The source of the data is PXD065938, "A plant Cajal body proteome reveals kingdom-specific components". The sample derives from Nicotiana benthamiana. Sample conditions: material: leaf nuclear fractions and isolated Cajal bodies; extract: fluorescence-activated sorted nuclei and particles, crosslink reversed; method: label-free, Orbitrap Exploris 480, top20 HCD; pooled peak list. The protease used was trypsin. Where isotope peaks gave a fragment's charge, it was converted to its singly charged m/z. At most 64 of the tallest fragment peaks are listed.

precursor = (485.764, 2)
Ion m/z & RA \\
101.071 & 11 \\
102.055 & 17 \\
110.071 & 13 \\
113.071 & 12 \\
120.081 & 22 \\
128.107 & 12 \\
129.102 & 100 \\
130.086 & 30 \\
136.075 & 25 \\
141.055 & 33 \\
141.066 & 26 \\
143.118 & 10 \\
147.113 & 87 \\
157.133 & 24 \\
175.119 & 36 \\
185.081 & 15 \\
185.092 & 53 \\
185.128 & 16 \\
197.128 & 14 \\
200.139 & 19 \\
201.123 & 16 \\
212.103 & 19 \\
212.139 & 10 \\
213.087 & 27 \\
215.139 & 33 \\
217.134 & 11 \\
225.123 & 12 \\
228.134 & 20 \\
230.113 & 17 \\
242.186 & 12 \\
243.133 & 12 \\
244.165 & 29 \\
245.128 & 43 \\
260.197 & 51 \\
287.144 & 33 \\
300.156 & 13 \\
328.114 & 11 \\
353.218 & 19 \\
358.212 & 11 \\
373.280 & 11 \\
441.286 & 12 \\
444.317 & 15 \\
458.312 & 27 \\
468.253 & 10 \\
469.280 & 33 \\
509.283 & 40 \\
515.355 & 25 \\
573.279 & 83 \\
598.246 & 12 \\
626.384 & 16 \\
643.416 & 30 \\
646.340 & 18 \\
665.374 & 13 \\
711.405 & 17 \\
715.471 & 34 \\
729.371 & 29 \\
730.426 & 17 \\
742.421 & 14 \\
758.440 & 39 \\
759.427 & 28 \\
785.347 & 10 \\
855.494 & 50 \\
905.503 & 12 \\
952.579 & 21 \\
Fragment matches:
101.071,immonium Q
129.102,y1-H2O
130.086,y1-NH3
147.113,y1
185.092,a2
213.087,b2
242.186,y2-H2O
260.197,y2
328.114,b3
373.280,y3
444.317,y4
515.355,y5
598.246,b6
626.384,y6-NH3
643.416,y6
758.440,y7
855.494,y8
Suggested sequence: DPDQAAILK (firm)
Chemical formula: C42H71N11O15 | Intensity explained: 37%